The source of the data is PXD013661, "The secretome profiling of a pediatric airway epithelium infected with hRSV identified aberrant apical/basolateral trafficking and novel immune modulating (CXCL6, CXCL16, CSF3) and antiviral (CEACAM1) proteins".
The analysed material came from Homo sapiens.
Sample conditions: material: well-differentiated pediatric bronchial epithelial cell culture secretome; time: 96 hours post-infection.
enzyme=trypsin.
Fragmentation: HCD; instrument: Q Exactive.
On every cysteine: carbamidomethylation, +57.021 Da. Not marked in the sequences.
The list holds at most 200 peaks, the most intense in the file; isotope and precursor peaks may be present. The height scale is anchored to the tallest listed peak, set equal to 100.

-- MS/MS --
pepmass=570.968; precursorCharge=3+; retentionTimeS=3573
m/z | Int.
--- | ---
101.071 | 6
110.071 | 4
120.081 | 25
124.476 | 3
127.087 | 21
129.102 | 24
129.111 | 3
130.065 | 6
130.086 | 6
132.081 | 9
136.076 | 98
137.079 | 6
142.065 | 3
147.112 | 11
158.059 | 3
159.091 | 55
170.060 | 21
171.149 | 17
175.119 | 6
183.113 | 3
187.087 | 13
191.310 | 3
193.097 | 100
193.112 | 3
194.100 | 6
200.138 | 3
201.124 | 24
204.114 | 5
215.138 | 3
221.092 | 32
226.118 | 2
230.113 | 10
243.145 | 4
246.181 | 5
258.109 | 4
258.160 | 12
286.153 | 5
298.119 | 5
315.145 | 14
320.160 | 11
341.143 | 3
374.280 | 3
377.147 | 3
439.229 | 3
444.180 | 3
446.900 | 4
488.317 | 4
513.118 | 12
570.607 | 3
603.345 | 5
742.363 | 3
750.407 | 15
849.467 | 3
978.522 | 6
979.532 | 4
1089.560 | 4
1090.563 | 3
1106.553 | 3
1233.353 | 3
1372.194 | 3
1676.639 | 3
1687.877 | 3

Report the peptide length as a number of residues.
The peptide has 14 residues.

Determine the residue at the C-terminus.
K = lysine.

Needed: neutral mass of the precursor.
1709.882 Da, the result of (m/z minus 1.00728) times 3.

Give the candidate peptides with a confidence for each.
GYVVWQEVFDNKVK
ID confidence: firm

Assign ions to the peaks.
101.071 = imm(Q) | 120.081 = imm(F) | 129.102 = y1-H2O | 130.086 = y1-NH3 | 136.076 = imm(Y) | 137.079 = imm(Y) iso1 | 147.112 = y1 | 159.091 = imm(W) | 193.097 = a2 | 194.100 = a2 iso1 | 221.092 = b2 | 230.113 = internal QE-CO | 243.145 = internal NK | 246.181 = y2 | 258.109 = internal QE | 258.160 = internal VW-CO | 286.153 = internal VW | 315.145 = internal WQ | 320.160 = b3 | 374.280 = y3 | 377.147 = internal FDN | 488.317 = y4 | 603.345 = y5 | 750.407 = y6 | 978.522 = y8 | 979.532 = y8 iso1 | 1089.560 = y9-NH3 | 1090.563 = y9-NH3 iso1

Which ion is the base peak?
The ion observed at m/z 193.097 is a2. It represents the first 2 residues (GY), charge 1+, minus CO.

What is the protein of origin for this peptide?
Beta-hexosaminidase subunit alpha (HEXA, P06865), residues 369 to 382.

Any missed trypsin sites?
Number missed: 1, directly after K12.